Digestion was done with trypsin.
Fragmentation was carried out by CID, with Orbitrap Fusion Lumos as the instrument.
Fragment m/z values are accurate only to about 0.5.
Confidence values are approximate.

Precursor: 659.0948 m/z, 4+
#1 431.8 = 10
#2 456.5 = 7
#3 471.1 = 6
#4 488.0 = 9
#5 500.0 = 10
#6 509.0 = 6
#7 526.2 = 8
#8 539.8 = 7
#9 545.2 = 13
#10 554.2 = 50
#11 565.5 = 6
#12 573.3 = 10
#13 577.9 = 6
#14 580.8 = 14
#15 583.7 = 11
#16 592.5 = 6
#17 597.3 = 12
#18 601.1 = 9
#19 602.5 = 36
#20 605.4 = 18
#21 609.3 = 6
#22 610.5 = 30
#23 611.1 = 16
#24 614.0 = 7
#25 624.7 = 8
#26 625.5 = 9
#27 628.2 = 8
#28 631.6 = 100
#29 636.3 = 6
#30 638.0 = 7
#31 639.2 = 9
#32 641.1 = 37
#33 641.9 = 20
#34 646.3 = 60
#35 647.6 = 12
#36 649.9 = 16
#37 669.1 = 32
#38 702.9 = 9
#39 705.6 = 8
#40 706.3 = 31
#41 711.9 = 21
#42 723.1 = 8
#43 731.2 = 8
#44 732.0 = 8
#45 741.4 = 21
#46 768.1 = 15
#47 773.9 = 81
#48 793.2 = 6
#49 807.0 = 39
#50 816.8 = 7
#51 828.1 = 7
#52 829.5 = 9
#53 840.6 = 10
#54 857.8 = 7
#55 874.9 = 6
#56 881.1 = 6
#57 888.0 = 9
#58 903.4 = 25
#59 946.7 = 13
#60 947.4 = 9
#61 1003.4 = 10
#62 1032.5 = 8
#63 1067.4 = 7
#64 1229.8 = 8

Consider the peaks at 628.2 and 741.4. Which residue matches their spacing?
Difference 113.2, in line with leucine or isoleucine (L/I) (residue mass 113.1).

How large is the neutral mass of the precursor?
2632.350 Da, calculated as (m/z − 1.00728) × 4.

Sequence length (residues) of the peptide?
The peptide has 25 residues.

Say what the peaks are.
554.2: y(10)^2, 646.3: y(12)^2 +AI, 702.9: y(13)^2 +L, 874.9: y(17)^2, 903.4: y(18)^2 +G, 947.4: y(19)^2 +S, 1003.4: y(20)^2 +I, 807.0: y(23)^3 +VWQ, 628.2: b(5), 741.4: b(6) +I, 946.7: b(19)^2, 1032.5: y(9)-H2O

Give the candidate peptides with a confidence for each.
ITVWQISGDGDGLAIGGNHFIHAVR (secure, 99%)

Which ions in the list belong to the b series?
b5, b6 and b19.